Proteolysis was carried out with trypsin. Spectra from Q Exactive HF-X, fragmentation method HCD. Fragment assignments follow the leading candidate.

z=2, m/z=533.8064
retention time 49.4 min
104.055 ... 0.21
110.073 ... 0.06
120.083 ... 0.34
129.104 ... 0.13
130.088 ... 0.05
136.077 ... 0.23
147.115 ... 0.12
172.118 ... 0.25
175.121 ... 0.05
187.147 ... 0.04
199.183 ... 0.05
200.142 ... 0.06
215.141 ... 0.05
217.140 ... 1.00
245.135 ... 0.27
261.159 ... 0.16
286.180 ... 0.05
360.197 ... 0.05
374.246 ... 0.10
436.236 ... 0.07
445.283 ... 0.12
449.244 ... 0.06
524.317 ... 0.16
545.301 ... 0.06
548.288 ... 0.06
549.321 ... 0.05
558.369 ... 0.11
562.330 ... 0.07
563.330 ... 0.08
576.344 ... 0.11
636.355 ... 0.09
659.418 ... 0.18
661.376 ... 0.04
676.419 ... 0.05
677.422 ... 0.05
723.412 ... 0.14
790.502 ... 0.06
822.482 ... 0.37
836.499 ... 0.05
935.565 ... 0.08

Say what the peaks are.
147.115	y1+
261.159	y2+
374.246	y3+
445.283	y4+
558.369	y5+
659.418	y6+
822.482	y7+
935.565	y8+
245.135	b2+
129.104	y1-H2O+
130.088	y1-NH3+
217.140	a2+
187.147	int(TL-CO)
215.141	int(TL)
286.180	int(TLA)
449.244	int(YTLA)
104.055	immonium M
136.077	immonium Y

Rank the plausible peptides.
* MLYTLALNK: 0.99